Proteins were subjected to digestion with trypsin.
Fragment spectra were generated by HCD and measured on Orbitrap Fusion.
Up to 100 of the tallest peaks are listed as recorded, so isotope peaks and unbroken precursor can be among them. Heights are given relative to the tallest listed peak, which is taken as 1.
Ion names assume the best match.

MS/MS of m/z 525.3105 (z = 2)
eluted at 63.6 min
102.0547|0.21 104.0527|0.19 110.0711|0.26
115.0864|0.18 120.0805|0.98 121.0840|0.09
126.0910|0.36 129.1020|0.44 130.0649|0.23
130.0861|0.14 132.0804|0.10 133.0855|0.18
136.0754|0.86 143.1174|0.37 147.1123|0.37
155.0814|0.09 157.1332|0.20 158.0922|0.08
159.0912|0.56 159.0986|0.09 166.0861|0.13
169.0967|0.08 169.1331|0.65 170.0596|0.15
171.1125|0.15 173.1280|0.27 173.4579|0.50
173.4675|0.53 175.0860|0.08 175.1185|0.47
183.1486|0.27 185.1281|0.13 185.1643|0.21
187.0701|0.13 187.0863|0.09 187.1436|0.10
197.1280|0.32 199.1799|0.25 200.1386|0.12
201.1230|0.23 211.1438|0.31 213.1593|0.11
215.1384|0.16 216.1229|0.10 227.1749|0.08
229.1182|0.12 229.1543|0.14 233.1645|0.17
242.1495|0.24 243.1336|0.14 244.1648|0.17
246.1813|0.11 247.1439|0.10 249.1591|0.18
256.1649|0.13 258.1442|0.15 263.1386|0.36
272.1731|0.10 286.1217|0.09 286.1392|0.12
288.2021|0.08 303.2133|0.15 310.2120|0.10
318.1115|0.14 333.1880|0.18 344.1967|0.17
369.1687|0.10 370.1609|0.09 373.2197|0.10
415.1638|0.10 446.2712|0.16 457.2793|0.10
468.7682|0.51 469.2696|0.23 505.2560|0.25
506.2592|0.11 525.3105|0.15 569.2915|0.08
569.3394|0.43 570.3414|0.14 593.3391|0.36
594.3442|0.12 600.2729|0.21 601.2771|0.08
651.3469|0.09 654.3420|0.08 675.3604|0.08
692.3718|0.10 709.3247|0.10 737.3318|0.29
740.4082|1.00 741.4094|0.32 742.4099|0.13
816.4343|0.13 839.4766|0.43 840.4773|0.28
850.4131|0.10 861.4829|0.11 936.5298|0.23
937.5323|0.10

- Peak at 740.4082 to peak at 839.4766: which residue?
  Here the gap is 99.0684, a match for valine (V) with its residue mass of 99.0684.

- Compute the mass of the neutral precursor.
  1048.606 Da, from (m/z − 1.00728) × 2.

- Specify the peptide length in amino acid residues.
  Length: 9 residues.

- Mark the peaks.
  175.1185 (y1 +R), 333.1880 (y3 +TG), 446.2712 (y4 +L), 593.3391 (y5 +F), 740.4082 (y6 +F), 839.4766 (y7 +V), 936.5298 (y8 +P), 468.7682 (y8++), 211.1438 (b2 +IP), 310.2120 (b3 +V), 457.2793 (b4 +F), 158.0922 (y1-NH3), 183.1486 (a2), 525.3105 (p++), 344.1967 (PVF internal), 120.0805 (immonium F), 121.0840 (immonium F isotope), 469.2696 (y8++ isotope), 594.3442 (y5 isotope), 741.4094 (y6 isotope), 742.4099 (y6 2nd isotope), 840.4773 (y7 isotope), 937.5323 (y8 isotope)

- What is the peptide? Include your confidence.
  1) IPVFFLTGR (0.99)

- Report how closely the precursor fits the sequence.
  Using the theoretical m/z of 525.3108, one obtains an error of -0.5 ppm.

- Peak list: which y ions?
  y1, y3, y4, y5, y6, y7 and y8.

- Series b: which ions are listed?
  b2, b3 and b4.

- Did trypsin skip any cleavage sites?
  None.